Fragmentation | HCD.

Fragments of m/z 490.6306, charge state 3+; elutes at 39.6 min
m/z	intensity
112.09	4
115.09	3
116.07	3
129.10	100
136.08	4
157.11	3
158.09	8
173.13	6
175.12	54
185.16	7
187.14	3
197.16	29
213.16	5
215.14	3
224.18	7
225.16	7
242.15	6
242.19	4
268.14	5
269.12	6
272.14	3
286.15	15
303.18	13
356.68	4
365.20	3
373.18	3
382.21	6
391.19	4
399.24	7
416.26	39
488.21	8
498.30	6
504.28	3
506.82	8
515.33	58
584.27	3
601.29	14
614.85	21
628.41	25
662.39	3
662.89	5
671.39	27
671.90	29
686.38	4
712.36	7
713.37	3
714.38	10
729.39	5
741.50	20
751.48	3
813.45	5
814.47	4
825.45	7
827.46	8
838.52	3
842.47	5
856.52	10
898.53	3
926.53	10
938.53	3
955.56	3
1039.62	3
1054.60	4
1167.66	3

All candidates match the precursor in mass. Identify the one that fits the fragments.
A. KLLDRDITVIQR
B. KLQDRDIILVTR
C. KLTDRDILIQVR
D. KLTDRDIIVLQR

D fits best.

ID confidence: 99%
Ions assigned: 515.33 = y4+, 175.12 = y1+, 416.26 = y3+, 671.90 = y11++ isotope, 671.39 = y11++, 628.41 = y5+, 614.85 = y10++, 741.50 = y6+, 286.15 = y2-NH3+, 303.18 = y2+, 856.52 = y7+, 488.21 = internal TDRD, 506.82 = y8++, 158.09 = y1-NH3+, 225.16 = b2-NH3+, 399.24 = y3-NH3+, 712.36 = b6-NH3+, 185.16 = internal IV-CO, 825.45 = b7-NH3+, 224.18 = b2-H2O+, 242.15 = internal LQ, 498.30 = y4-NH3+, 213.16 = internal IV, 662.89 = y11-H2O++ isotope, 842.47 = b7+, 729.39 = b6+, 356.68 = b6-NH3++, 112.09 = immonium R-NH3, 242.19 = b2+, 838.52 = y7-H2O+, 662.39 = y11-H2O++, 938.53 = b8-NH3+, 157.11 = y1-H2O+, 215.14 = internal LT, 272.14 = internal DR, 187.14 = internal LT-CO, 365.20 = b6++, 373.18 = internal TDR, 955.56 = b8+